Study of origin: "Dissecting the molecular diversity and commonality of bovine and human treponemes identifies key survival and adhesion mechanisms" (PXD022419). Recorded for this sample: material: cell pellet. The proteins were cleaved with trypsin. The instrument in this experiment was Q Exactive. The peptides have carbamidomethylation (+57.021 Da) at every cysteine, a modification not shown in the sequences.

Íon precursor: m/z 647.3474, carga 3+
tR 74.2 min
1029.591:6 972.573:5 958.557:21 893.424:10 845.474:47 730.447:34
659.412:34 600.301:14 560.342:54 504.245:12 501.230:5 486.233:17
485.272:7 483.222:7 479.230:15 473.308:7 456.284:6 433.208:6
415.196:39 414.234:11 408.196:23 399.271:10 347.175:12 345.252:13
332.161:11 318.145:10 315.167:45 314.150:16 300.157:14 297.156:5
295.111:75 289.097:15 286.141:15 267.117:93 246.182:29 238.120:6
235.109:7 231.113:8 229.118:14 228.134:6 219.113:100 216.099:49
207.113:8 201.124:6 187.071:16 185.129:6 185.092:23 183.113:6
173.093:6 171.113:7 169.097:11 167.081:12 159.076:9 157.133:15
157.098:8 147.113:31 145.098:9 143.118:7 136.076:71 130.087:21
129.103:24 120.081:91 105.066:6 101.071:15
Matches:
- YMIAPSFTALDAVSQVVK [firm]
Modified residues: none | Elemental formula: C89H142N20O26S | Calculated monoisotopic mass: 1939.0125 Da | Error: +4.1 ppm | Matched intensity: 80% | Backbone bonds with an ion: 13 of 17 | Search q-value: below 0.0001 | Observed mass: 1939.020 Da
Peak assignments: 267.117 is a_2+, 120.081 is imm. F, 295.111 is b_2+, 136.076 is imm. Y, 560.342 is y_5+, 216.099 is internal SQ, 845.474 is y_8+, 315.167 is internal VSQ, 659.412 is y_6+, 730.447 is y_7+, 147.113 is y_1+, 246.182 is y_2+, 129.103 is y_1-H2O+, 408.196 is b_3+, 185.092 is internal PS, 130.087 is y_1-NH3+, 958.557 is y_9+, 187.071 is internal DA, 314.150 is internal PSF-H2O, 286.141 is internal DAV, 157.133 is internal IA-CO, 479.230 is b_4+, 101.071 is imm. Q, 229.118 is internal LD, 300.157 is internal ALD, 345.252 is y_3+, 167.081 is internal PS-H2O, 504.245 is internal PSFTA, 414.234 is y_8-H2O++, 332.161 is internal PSF, 169.097 is internal AP, 893.424 is b_8-H2O+, 159.076 is internal DA-CO, 145.098 is internal TA-CO, 157.098 is internal PS-CO, 207.113 is internal SF-CO, 171.113 is internal AV, 143.118 is internal AV-CO, 473.308 is y_4+, 235.109 is internal SF, 173.093 is internal TA, 185.129 is internal IA, 201.124 is internal LD-CO, 456.284 is y_4-NH3+, 228.134 is internal QV, 433.208 is internal PSFT, 1029.591 is y_10+, 297.156 is internal VSQ-H2O